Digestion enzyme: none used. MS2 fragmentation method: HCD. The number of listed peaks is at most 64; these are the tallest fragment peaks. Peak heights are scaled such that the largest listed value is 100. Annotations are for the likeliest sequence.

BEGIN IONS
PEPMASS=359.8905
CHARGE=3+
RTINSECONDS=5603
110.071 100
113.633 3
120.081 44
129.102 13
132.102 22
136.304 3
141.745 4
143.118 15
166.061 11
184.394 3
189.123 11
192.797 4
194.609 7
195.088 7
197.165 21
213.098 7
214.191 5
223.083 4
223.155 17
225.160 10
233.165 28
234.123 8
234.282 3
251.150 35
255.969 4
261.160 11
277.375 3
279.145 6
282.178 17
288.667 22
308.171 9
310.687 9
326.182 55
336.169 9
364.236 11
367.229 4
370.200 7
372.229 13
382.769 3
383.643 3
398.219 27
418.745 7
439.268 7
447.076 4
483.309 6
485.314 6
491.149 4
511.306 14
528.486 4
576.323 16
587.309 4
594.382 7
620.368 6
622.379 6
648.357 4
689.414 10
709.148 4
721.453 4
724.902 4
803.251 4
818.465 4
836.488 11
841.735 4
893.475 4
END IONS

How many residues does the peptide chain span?
It contains 9 residues.

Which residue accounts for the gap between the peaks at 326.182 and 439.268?
The distance between the peaks is 113.086, which fits the residue mass of leucine or isoleucine (L/I), 113.084.

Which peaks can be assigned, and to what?
132.102 [y1 +L]; 189.123 [y2 +G]; 326.182 [y3 +H]; 439.268 [y4 +I]; 576.323 [y5 +H]; 288.667 [y5 2+]; 689.414 [y6 +L]; 836.488 [y7 +F]; 418.745 [y7 2+]; 308.171 [y3-H2O]; 225.160 [b2-NH3]; 372.229 [b3-NH3]; 485.314 [b4-NH3]; 622.379 [b5-NH3]; 214.191 [a2]; 195.088 [int. HG]; 223.155 [int. LH-CO]; 233.165 [int. IF-CO]; 251.150 [int. LH]; 261.160 [int. IF]; 364.236 [int. LHI]; 398.219 [int. FLH]; 511.306 [int. IFLH]; 110.071 [H immonium]; 120.081 [F immonium]

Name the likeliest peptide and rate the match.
{"KIFLHIHGL": "99%"}